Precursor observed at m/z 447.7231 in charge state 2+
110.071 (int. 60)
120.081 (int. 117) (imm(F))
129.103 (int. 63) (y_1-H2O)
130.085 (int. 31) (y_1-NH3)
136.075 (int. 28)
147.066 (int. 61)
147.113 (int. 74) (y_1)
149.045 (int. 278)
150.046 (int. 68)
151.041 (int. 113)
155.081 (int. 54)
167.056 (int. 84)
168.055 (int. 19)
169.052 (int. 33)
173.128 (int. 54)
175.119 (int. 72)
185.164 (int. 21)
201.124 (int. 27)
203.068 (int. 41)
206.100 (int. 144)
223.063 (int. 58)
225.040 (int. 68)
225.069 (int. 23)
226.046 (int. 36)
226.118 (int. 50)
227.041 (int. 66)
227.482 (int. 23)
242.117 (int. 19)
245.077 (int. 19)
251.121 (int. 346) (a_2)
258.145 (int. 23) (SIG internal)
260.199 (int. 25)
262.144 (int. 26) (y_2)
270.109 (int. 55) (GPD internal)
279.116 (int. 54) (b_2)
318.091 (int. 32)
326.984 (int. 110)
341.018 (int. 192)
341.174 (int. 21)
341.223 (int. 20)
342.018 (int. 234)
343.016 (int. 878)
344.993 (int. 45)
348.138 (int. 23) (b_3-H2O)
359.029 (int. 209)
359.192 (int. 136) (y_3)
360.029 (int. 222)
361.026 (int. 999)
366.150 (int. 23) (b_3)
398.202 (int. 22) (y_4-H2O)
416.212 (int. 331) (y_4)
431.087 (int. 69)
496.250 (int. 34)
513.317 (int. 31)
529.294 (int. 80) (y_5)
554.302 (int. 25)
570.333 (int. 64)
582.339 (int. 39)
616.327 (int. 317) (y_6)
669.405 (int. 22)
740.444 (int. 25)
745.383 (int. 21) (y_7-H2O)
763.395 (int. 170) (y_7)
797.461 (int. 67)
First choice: MFSIGPDK
Confidence: 0.99
Mods: none | Chemical formula: C40H63N9O12S | Calculated mass: 893.4317 Da | Share of listed intensity explained: 28% | Bond coverage: 7 of 7 | Protein's organism: Bos taurus | Observed mass: 893.432 Da

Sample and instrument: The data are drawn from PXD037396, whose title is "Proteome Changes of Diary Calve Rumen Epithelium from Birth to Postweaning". Material from Bos taurus was analysed. Conditions of this sample: strain: Holstein; material: rumen epithelium. Proteins were subjected to digestion with trypsin. MS/MS on Q Exactive HF, fragmentation by HCD.